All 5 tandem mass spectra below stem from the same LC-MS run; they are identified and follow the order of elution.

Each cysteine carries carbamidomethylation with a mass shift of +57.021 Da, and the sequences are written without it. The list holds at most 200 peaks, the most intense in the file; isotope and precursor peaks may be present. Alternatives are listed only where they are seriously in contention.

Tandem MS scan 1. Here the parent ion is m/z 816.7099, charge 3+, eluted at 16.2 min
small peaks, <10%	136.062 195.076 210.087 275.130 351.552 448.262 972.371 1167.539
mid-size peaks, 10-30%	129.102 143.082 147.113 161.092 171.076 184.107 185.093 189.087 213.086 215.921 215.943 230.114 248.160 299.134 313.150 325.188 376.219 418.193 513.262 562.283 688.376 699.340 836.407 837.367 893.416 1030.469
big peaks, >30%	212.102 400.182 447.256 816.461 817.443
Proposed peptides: {"STQTLNNANAHEHHGHHDAGATK": 0.99}
Matched peaks: 447.256 y_5+, 212.102 int. TQ-H2O, 400.182 b_4-H2O+, 171.076 b_2-H2O+, 562.283 y_6+, 699.340 y_7+, 893.416 y_9+, 299.134 b_3-H2O+, 376.219 y_4+, 248.160 y_2+, 230.114 int. TQ, 418.193 b_4+, 161.092 a_2+, 129.102 y_1-H2O+, 189.087 b_2+, 836.407 y_8+, 513.262 b_5-H2O+, 147.113 y_1+, 1167.539 y_11+, 448.262 y_5+ iso1

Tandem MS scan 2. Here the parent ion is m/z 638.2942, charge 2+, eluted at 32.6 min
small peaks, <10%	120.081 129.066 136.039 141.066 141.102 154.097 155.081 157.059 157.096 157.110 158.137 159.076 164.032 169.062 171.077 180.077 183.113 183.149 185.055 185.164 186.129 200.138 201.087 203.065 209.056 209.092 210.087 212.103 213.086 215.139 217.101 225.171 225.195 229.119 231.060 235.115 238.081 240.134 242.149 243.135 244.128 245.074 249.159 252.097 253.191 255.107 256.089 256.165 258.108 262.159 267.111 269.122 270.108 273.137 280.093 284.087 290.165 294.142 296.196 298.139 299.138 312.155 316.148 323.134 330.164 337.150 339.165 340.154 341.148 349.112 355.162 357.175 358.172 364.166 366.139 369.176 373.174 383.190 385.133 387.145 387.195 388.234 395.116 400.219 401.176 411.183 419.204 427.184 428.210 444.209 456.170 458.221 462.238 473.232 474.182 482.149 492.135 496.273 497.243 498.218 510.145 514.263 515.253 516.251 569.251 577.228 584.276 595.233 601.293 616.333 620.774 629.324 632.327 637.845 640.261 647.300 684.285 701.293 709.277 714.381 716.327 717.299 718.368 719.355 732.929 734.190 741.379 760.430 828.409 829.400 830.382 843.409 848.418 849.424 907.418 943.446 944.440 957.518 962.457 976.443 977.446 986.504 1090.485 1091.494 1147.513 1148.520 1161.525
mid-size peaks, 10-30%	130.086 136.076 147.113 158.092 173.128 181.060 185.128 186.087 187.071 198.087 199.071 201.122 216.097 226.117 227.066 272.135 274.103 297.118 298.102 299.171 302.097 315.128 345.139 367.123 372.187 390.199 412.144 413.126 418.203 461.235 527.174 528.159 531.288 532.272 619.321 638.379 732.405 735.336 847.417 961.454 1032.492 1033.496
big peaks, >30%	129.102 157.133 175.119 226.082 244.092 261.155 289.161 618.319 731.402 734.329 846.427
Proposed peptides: {"QDADDISLENR": 0.99}
Matched peaks: 618.319 y_5+, 731.402 y_6+, 289.161 y_2+, 226.082 b_2-H2O+, 244.092 b_2+, 175.119 y_1+, 846.427 y_7+, 216.097 a_2+, 1032.492 y_9+, 272.135 y_2-NH3+, 298.102 b_3-NH3+, 619.321 y_5+ iso1, 302.097 int. DAD, 531.288 y_4+, 527.174 b_5-H2O+, 961.454 y_8+, 418.203 y_3+, 227.066 b_2-NH3+, 201.122 int. IS, 315.128 b_3+, 732.405 y_6+ iso1, 412.144 b_4-H2O+, 297.118 b_3-H2O+, 158.092 y_1-NH3+, 187.071 int. DA, 413.126 b_4-NH3+, 528.159 b_5-NH3+, 1033.496 y_9+ iso1, 173.128 int. IS-CO, 357.175 int. LEN, 1147.513 y_10+, 298.139 int. DIS-H2O, 601.293 y_5-NH3+, 159.076 int. DA-CO, 290.165 y_2+ iso1, 316.148 int. DIS, 401.176 y_3-NH3+, 203.065 int. DD-CO, 215.139 int. LE-CO, 962.457 y_8+ iso1, 514.263 y_4-NH3+, 312.155 int. SLE-H2O, 1148.520 y_10+ iso1, 243.135 int. LE, 183.113 int. IS-H2O, 330.164 int. SLE, 339.165 int. LEN-H2O, 714.381 y_6-NH3+, 444.209 int. SLEN, 829.400 y_7-NH3+, 231.060 int. DD, 640.261 b_6-H2O+, 419.204 y_3+ iso1, 273.137 y_2-NH3+ iso1, 229.119 int. DI, 943.446 y_8-H2O+, 217.101 a_2+ iso1

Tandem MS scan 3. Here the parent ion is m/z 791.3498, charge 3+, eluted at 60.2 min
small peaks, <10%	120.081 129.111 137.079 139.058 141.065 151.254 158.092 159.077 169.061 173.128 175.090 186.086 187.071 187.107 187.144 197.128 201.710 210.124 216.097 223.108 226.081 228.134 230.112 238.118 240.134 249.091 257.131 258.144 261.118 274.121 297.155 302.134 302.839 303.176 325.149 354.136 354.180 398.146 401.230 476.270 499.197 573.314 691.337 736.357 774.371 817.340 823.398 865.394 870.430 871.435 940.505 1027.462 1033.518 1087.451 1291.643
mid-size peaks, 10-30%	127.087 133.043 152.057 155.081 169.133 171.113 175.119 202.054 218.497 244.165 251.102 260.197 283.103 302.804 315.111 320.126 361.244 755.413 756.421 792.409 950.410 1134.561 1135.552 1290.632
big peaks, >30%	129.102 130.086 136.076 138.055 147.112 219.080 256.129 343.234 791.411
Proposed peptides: {"AM(+15.99)TPGCTTQACGLRDEMDTLK": 0.90}
Matched peaks: 219.080 b_2+, 147.112 y_1+, 130.086 y_1-NH3+, 256.129 b_3-CH4SO+, 129.102 y_1-H2O+, 343.234 y_3-H2O+, 361.244 y_3+, 155.081 b_2-CH4SO+, 315.111 int. PGC, 320.126 b_3+, 260.197 y_2+, 133.043 Imm-C(cam), 736.357 y_6+, 476.270 y_4+, 257.131 b_3-CH4SO+ iso1

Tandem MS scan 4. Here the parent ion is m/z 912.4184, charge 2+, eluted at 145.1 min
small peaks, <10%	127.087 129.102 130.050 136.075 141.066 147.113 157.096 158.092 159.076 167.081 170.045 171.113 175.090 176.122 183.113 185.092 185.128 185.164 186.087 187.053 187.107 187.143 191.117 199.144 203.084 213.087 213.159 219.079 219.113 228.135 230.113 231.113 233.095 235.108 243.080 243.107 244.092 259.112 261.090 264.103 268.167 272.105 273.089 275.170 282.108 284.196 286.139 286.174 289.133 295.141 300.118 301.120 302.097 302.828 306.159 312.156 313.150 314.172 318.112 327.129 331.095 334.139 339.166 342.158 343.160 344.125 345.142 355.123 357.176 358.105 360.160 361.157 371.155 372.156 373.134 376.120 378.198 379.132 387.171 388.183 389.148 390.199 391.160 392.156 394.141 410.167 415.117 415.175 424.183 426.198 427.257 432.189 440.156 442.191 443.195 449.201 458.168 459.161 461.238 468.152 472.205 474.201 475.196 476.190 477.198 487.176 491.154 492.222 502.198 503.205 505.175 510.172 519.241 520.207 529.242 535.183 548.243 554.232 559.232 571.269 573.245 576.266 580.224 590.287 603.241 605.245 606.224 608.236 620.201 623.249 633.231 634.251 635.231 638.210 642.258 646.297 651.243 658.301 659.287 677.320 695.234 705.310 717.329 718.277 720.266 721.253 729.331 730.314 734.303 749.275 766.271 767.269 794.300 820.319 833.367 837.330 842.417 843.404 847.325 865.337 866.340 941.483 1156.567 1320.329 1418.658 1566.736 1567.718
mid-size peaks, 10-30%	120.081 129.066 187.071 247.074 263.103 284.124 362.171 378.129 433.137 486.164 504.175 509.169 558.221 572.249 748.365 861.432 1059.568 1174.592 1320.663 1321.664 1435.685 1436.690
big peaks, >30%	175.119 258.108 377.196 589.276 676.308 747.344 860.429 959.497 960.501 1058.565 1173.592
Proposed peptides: {"AGEMDFDVVIASPDAMR": 0.99}
Matched peaks: 860.429 y_8+, 959.497 y_9+, 377.196 y_3+, 747.344 y_7+, 258.108 b_3+, 676.308 y_6+, 1058.565 y_10+, 1173.592 y_11+, 960.501 y_9+ iso1, 175.119 y_1+, 589.276 y_5+, 861.432 y_8+ iso1, 187.071 int. GE, 378.129 int. DFD, 1320.663 y_12+, 572.249 y_5-NH3+, 129.066 b_2+, 247.074 int. MD, 504.175 b_5+, 1174.592 y_11+ iso1, 1435.685 y_13+, 509.169 int. MDFD, 1059.568 y_10+ iso1, 284.124 int. PDA, 263.103 int. DF, 486.164 b_5-H2O+, 120.081 Imm-F, 1436.690 y_13+ iso1, 1321.664 y_12+ iso1, 433.137 int. GEMD, 362.171 int. FDV, 318.112 int. GEM, 766.271 b_7+, 235.108 int. DF-CO, 378.198 y_3+ iso1, 477.198 int. DFDV, 213.087 int. PD, 358.105 int. EMD-H2O, 389.148 b_4+, 230.113 a_3+, 659.287 y_6-NH3+, 261.090 int. EM, 243.080 int. EM-H2O, 141.066 int. AS-H2O, 475.196 y_4-NH3+, 371.155 int. ASPD, 314.172 int. DVV, 394.141 int. MDF, 865.337 b_8+, 167.081 int. SP-H2O, 492.222 y_4+, 159.076 int. AS, 158.092 y_1-NH3+, 306.159 y_2+, 729.331 y_7-H2O+, 505.175 b_5+ iso1, 289.133 y_2-NH3+, 651.243 b_6+, 376.120 int. EMD, 259.112 b_3+ iso1, 730.314 y_7-NH3+, 185.092 int. SP, 300.118 int. SPD, 372.156 int. ASPD iso1, 510.172 int. MDFD iso1, 203.084 int. AM, 623.249 a_6+, 175.090 int. AM-CO, 843.404 y_8-NH3+, 941.483 y_9-H2O+, 633.231 b_6-H2O+, 658.301 y_6-H2O+, 1566.736 y_14+, 847.325 b_8-H2O+, 461.238 int. FDVV, 199.144 int. VV, 427.257 int. DVVI, 842.417 y_8-H2O+, 379.132 int. DFD iso1, 213.159 int. VI, 219.079 int. MD-CO, 233.095 int. EM-CO, 767.269 b_7+ iso1, 866.340 b_8+ iso1, 176.122 y_1+ iso1, 185.128 int. IA, 284.196 int. VIA, 264.103 int. DF iso1, 571.269 y_5-H2O+, 157.096 int. SP-CO, 1156.567 y_11-NH3+, 185.164 int. VI-CO, 282.108 int. SPD-H2O, 1418.658 y_13-NH3+

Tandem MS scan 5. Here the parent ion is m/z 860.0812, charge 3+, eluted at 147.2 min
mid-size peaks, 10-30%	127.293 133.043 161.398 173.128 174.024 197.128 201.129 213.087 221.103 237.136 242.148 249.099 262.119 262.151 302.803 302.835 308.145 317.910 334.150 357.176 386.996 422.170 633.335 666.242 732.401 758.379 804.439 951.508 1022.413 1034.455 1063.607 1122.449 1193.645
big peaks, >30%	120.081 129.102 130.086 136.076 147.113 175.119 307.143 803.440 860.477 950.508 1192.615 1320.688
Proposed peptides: {"YREALVAFLEQHVDQLDEDCK": 0.99}
Matched peaks: 120.081 Imm-F, 307.143 y_2+, 129.102 y_1-H2O+, 950.508 b_8+, 147.113 y_1+, 130.086 y_1-NH3+, 136.076 Imm-Y, 803.440 b_7+, 1320.688 b_11+, 732.401 b_6+, 422.170 y_3+, 1022.413 y_8+, 951.508 b_8+ iso1, 357.176 int. DQL, 666.242 y_5+, 133.043 Imm-C(cam), 804.439 b_7+ iso1, 237.136 int. HV, 242.148 int. QL, 308.145 y_2+ iso1, 633.335 b_5+

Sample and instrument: Organisms in this study: Candida albicans and Proteus mirabilis HI4320. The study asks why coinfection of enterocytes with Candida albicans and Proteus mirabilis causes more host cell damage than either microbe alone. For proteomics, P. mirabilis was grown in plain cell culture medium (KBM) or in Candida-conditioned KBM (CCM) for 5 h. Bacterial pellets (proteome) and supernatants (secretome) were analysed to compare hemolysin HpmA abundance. Sample conditions: strain: HI4320; medium: KBM cell culture medium; treatment: none (unconditioned medium); time: 5 h. The peptides result from digestion with trypsin. Instrument of acquisition: Q Exactive HF.